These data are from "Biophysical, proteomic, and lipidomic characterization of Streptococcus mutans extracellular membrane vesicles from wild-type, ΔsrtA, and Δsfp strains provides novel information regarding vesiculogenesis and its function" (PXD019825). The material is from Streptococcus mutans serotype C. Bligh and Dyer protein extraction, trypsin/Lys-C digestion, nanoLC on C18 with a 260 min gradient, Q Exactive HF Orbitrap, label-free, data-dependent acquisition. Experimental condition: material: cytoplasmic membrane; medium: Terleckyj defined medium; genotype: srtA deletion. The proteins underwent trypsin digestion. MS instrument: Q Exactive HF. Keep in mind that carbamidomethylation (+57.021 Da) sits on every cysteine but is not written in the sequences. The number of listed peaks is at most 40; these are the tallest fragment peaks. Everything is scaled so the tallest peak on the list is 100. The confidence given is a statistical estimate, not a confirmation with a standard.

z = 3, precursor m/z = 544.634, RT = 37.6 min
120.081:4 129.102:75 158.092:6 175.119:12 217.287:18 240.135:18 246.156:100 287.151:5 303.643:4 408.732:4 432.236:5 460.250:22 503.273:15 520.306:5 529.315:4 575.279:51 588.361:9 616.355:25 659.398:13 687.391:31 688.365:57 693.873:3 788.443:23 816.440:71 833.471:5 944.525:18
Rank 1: FRQALAEKLDVDAR - high, 99%
Modifications: none | Elemental formula: C71H118N22O22 | Theoretical neutral mass: 1630.8791 Da | Taxon: Streptococcus mutans | Observed mass: 1630.880 Da
Ion assignments: 246.156 [y2] | 816.440 [b7] | 688.365 [y6] | 575.279 [y5] | 687.391 [b6] | 616.355 [b5] | 788.443 [a7] | 460.250 [y4] | 944.525 [b8] | 503.273 [b4] | 659.398 [a6] | 175.119 [y1] | 588.361 [a5] | 158.092 [y1-NH3] | 287.151 [b2-NH3] | 520.306 [b9-H2O(2+)] | 432.236 [b3] | 120.081 [immonium F] | 529.315 [b9(2+)] | 408.732 [y7(2+)] | 693.873 [b12(2+)]